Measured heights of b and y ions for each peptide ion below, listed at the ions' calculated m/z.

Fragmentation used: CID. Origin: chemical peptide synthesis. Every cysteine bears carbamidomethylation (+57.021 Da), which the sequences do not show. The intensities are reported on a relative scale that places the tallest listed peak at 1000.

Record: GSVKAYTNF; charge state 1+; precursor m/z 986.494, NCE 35
372.224(120) "b4"
381.177(40) "y3"
443.261(460) "b5"
544.240(80) "y4"
606.325(1000) "b6"
615.277(110) "y5"
707.372(810) "b7"
743.372(670) "y6"
821.415(770) "b8"
842.441(240) "y7"
929.473(30) "y8"

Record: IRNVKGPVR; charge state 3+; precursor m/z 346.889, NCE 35
175.119(60) "y1"
186.124(120) "y3^2+"
214.634(180) "y4^2+"
270.192(60) "b2"
274.187(130) "y2"
278.682(40) "y5^2+"
306.203(80) "b5^2+"
328.216(20) "y6^2+"
334.714(180) "b6^2+"
371.240(170) "y3"
384.235(110) "b3"
385.238(50) "y7^2+"
428.262(1000) "y4"
432.774(30) "b8^2+"
463.288(20) "y8^2+"
483.304(520) "b4"
556.357(50) "y5"
611.399(150) "b5"
668.420(20) "b6"

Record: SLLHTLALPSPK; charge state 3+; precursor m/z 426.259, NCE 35
201.123(90) "b2"
214.629(80) "y4^2+"
226.137(10) "b4^2+"
244.166(50) "y2"
271.171(30) "y5^2+"
331.198(10) "y3"
333.203(60) "b6^2+"
368.721(60) "b7^2+"
482.285(10) "y9^2+"
538.827(1000) "y10^2+"
541.334(50) "y5"
595.369(10) "y11^2+"
612.372(80) "y6"
665.398(20) "b6"
736.435(100) "b7"
849.519(20) "b8"

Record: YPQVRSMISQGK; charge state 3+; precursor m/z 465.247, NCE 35
147.113(21) "y1"
261.123(42) "b2"
322.679(21) "b5^2+"
366.195(21) "b6^2+"
389.182(21) "b3"
419.225(53) "y4"
431.716(21) "b7^2+"
453.745(179) "y8^2+"
488.250(21) "b4"
503.279(137) "y9^2+"
532.309(42) "y5"
567.308(390) "y10^2+"
595.803(116) "b10^2+"
615.835(1000) "y11^2+"
624.314(84) "b11^2+"

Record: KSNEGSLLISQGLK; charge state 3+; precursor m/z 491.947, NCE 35
147.113(40) "y1"
216.134(20) "b2"
260.197(40) "y2"
266.658(30) "y5^2+"
302.140(10) "b6^2+"
317.218(150) "y3"
323.200(420) "y6^2+"
358.682(130) "b7^2+"
379.742(290) "y7^2+"
415.224(920) "b8^2+"
436.284(80) "y8^2+"
445.277(150) "y4"
459.220(20) "b4"
471.766(500) "b9^2+"
479.800(170) "y9^2+"
515.282(150) "b10^2+"
516.241(30) "b5"
532.309(900) "y5"
579.312(160) "b11^2+"
603.273(100) "b6"
607.822(110) "b12^2+"
629.854(20) "y12^2+"
645.393(1000) "y6"
664.364(580) "b13^2+"
673.370(20) "y13^2+"
716.357(530) "b7"
758.477(170) "y7"
829.441(350) "b8"
942.525(30) "b9"

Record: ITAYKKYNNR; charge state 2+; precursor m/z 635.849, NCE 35
286.176(30) "b3"
289.162(30) "y2"
347.685(20) "y5^2+"
403.205(150) "y3"
411.733(80) "y6^2+"
449.239(100) "b4"
491.771(50) "b8^2+"
493.264(240) "y7^2+"
528.783(750) "y8^2+"
566.268(860) "y4"
577.334(60) "b5"
579.307(600) "y9^2+"
694.363(1000) "y5"
705.429(130) "b6"
822.458(390) "y6"
868.493(40) "b7"
985.521(210) "y7"
1056.558(100) "y8"
1096.579(60) "b9"
1157.606(10) "y9"

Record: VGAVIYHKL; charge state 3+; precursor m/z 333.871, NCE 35
132.102(20) "y1"
157.097(30) "b2"
228.134(20) "b3"
260.197(10) "y2"
327.203(70) "b4"
386.739(50) "y6^2+"
397.256(20) "y3"
422.258(260) "y7^2+"
434.756(90) "b8^2+"
440.287(10) "b5"
450.769(1000) "y8^2+"
560.319(30) "y4"
673.403(20) "y5"

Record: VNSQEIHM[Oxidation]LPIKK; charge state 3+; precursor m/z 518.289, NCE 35
214.119(80) "b2"
301.151(20) "b3"
441.765(90) "y7^2+"
485.345(80) "y4"
498.307(60) "y8^2+"
562.828(100) "y9^2+"
598.429(10) "y5"
626.858(50) "y10^2+"
639.829(20) "b11^2+"
670.374(1000) "y11^2+"
671.336(160) "b6"
703.877(20) "b12^2+"
727.395(390) "y12^2+"

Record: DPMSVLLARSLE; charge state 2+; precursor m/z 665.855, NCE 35
261.145(108) "y2"
344.127(54) "b3"
348.177(176) "y3"
431.159(122) "b4"
492.271(567) "b9^2+"
494.295(27) "y9^2+"
504.278(892) "y4"
530.228(216) "b5"
535.787(797) "b10^2+"
559.816(54) "y10^2+"
575.315(1000) "y5"
592.329(946) "b11^2+"
608.342(95) "y11^2+"
643.312(554) "b6"
688.399(689) "y6"
756.396(933) "b7"
801.483(905) "y7"
827.433(797) "b8"
900.551(230) "y8"
983.534(905) "b9"
987.583(230) "y9"
1070.566(757) "b10"
1118.624(41) "y10"
1183.650(406) "b11"

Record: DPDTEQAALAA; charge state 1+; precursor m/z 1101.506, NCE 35
686.263(20) "b6"
757.300(60) "b7"
828.337(210) "b8"
941.421(710) "b9"
1012.458(1000) "b10"

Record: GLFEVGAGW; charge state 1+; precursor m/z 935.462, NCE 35
318.181(20) "b3"
333.156(20) "y3"
390.177(50) "y4"
447.224(100) "b4"
489.246(310) "y5"
546.292(330) "b5"
603.314(240) "b6"
618.288(150) "y6"
674.351(1000) "b7"
731.372(960) "b8"
765.357(180) "y7"

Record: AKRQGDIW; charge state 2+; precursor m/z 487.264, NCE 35
200.139(30) "b2"
205.097(420) "y1"
271.164(10) "b5^2+"
318.181(390) "y2"
328.677(410) "b6^2+"
356.240(130) "b3"
385.219(1000) "b7^2+"
451.746(90) "y7^2+"
541.320(80) "b5"
618.288(30) "y5"
656.347(890) "b6"
769.432(840) "b7"
774.389(180) "y6"

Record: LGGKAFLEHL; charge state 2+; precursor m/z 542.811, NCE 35
228.134(10) "b3"
269.161(130) "y2"
356.229(90) "b4"
398.203(60) "y3"
408.734(50) "b8^2+"
427.266(90) "b5"
429.248(60) "y7^2+"
457.758(160) "y8^2+"
477.264(1000) "b9^2+"
486.269(530) "y9^2+"
511.287(140) "y4"
574.335(60) "b6"
658.356(140) "y5"
687.419(70) "b7"
729.393(230) "y6"
816.461(240) "b8"
857.488(20) "y7"
914.509(20) "y8"
953.520(40) "b9"
971.531(30) "y9"